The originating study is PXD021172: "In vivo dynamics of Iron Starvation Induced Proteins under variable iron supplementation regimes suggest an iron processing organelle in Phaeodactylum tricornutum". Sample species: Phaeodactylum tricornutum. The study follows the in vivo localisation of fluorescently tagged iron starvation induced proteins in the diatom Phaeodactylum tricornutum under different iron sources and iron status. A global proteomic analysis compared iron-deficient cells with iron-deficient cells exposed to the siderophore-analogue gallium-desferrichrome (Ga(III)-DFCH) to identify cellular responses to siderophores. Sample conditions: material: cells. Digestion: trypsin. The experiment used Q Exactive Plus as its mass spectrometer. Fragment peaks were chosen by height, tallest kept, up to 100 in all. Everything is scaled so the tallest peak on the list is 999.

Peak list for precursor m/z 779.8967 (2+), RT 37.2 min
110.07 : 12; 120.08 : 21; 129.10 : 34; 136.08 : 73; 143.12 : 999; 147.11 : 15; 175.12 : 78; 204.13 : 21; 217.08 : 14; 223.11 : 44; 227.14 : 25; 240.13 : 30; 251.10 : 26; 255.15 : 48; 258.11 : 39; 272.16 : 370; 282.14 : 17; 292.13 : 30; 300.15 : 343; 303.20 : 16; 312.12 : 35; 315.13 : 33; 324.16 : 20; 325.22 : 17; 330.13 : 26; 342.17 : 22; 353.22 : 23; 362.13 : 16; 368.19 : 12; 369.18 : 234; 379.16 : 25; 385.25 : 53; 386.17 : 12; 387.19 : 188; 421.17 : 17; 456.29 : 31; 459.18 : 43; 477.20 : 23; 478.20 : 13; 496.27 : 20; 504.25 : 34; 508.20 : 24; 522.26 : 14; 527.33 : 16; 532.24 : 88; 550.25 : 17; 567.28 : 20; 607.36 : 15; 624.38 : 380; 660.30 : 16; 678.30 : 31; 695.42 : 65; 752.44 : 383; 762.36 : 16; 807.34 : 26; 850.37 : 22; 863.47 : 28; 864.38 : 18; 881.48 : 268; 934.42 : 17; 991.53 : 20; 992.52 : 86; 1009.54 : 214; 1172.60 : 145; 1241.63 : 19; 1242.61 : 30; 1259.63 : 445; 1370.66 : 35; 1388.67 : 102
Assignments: 175.12 is y_1 | 385.25 is y_3 | 456.29 is y_4 | 527.33 is y_5 | 624.38 is y_6 | 695.42 is y_7 | 752.44 is y_8 | 881.48 is y_9 | 1009.54 is y_10 | 1172.60 is y_11 | 1259.63 is y_12 | 1388.67 is y_13 | 300.15 is b_2 | 387.19 is b_3 | 550.25 is b_4 | 678.30 is b_5 | 807.34 is b_6 | 864.38 is b_7 | 255.15 is y_2-NH3 | 607.36 is y_6-NH3 | 863.47 is y_9-H2O | 991.53 is y_10-H2O | 992.52 is y_10-NH3 | 496.27 is y_10-H2O^2+ | 1241.63 is y_12-H2O | 1242.61 is y_12-NH3 | 1370.66 is y_13-H2O | 282.14 is b_2-H2O | 369.18 is b_3-H2O | 532.24 is b_4-H2O | 660.30 is b_5-H2O | 143.12 is a_1 | 272.16 is a_2 | 522.26 is a_4 | 217.08 is int(ES) | 223.11 is int(SY-CO) | 240.13 is int(APA) | 251.10 is int(SY) | 258.11 is int(QE) | 292.13 is int(YQ) | 315.13 is int(QEG) | 353.22 is int(PAAI) | 379.16 is int(SYQ) | 386.17 is int(QEGA) | 421.17 is int(YQE) | 508.20 is int(ESYQ) | 136.08 is Imm-Y
Hits:
1. [+57.0215]-IESYQEGAPAAIPR - 0.75
Measured neutral mass: 1557.779 Da